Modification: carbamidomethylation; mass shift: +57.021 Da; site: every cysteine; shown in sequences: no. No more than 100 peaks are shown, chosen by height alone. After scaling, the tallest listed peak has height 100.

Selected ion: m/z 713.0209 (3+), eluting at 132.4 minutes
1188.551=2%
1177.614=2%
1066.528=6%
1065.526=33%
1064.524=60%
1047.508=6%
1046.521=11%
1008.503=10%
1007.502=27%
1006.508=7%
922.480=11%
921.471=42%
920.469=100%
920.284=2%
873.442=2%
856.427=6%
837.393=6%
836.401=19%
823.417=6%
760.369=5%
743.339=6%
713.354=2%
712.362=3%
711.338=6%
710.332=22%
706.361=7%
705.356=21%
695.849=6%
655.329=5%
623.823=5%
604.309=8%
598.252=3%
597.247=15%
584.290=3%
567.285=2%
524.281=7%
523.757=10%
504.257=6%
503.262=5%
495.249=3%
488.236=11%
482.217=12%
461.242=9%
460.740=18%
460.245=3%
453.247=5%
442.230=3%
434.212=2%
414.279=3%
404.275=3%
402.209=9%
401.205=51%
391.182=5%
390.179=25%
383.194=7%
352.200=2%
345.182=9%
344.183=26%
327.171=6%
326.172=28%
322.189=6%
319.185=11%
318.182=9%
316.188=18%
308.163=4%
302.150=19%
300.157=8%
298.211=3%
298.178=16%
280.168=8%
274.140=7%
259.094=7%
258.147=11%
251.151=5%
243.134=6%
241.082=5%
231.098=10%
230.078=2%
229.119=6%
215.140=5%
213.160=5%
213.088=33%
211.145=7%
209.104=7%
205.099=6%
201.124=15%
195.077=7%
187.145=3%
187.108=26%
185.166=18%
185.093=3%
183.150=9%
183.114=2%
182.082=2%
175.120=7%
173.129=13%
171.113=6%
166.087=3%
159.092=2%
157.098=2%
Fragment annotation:
y1 182.082
a2 185.166
b2 213.160
y6-18^2 344.183
y3 390.179
y3 M+1 391.182
b4 442.230
y4 503.262
y5 604.309
y6 705.356
y6 M+1 706.361
b7-17 743.339
b7 760.369
y7 836.401
b8-17 856.427
b8 873.442
y9 1006.508
b11 1188.551
Top candidate: VINDNFGLEEGLMTTIHAY
Reliability: near certain, 99%
Modifications: none | Chemical formula: C95H145N23O31S | Calculated mass: 2136.0198 Da | Protein match: Glyceraldehyde-3-phosphate dehydrogenase (NEMVEDRAFT_v1g243086, A7S5Y2) | Protein positions: 161-179 | Precursor neutral mass: 2136.041 Da | Specificity: one end was not made by the enzyme | Order taken from the database: V1-I2, N3-D4, N5-G7, H17-A18

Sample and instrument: Species sampled: Nematostella vectensis. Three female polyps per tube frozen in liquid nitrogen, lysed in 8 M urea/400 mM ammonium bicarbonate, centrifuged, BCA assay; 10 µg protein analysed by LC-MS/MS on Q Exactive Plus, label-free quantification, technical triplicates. Proteolytic enzyme: trypsin. The fragmentation method was HCD.